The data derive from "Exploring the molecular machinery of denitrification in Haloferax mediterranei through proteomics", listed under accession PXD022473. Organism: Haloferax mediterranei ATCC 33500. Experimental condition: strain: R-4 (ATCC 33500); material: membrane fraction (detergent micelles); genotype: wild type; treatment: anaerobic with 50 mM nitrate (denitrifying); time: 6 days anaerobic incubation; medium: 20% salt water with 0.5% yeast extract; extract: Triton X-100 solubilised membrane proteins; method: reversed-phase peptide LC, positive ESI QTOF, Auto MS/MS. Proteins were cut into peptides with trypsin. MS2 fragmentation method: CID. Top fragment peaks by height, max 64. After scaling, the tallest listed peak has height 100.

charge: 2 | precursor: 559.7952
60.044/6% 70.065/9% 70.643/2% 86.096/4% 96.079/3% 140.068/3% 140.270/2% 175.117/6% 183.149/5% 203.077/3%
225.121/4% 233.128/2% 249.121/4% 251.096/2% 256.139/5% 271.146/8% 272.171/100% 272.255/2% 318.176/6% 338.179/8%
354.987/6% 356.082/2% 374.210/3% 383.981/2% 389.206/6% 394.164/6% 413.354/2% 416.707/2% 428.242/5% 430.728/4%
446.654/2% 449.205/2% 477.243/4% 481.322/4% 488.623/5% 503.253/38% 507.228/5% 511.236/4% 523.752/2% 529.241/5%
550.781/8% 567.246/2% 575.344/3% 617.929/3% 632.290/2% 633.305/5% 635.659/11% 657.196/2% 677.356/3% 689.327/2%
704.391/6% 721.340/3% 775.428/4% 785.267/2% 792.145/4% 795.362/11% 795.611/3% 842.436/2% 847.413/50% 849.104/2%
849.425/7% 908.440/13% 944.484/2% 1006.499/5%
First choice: IPLYEEAQR
Confidence: 99%
Elemental formula: C50H79N13O16
Calculated mass: 1117.5768 Da
Precursor mass error: -0.8 ppm
Bonds covered: 6 of 8
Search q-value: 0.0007
Observed mass: 1117.576 Da
Explained peaks:
60.044/6%(none) 70.065/9%(imm P) 70.643/2%(none) 86.096/4%(imm L/I) 96.079/3%(none) 140.068/3%(none) 140.270/2%(none) 175.117/6%(y1) 183.149/5%(a2) 203.077/3%(none)
225.121/4%(none) 233.128/2%(none) 249.121/4%(none) 251.096/2%(none) 256.139/5%(none) 271.146/8%(none) 272.171/100%(none) 272.255/2%(none) 318.176/6%(none) 338.179/8%(none)
354.987/6%(none) 356.082/2%(none) 374.210/3%(y3) 383.981/2%(none) 389.206/6%(none) 394.164/6%(none) 413.354/2%(none) 416.707/2%(none) 428.242/5%(none) 430.728/4%(none)
446.654/2%(none) 449.205/2%(none) 477.243/4%(none) 481.322/4%(none) 488.623/5%(none) 503.253/38%(y4) 507.228/5%(none) 511.236/4%(none) 523.752/2%(none) 529.241/5%(none)
550.781/8%(parent-H2O++) 567.246/2%(none) 575.344/3%(none) 617.929/3%(none) 632.290/2%(y5) 633.305/5%(none) 635.659/11%(none) 657.196/2%(none) 677.356/3%(none) 689.327/2%(none)
704.391/6%(none) 721.340/3%(none) 775.428/4%(none) 785.267/2%(none) 792.145/4%(none) 795.362/11%(y6) 795.611/3%(none) 842.436/2%(none) 847.413/50%(none) 849.104/2%(none)
849.425/7%(none) 908.440/13%(y7) 944.484/2%(b8) 1006.499/5%(none)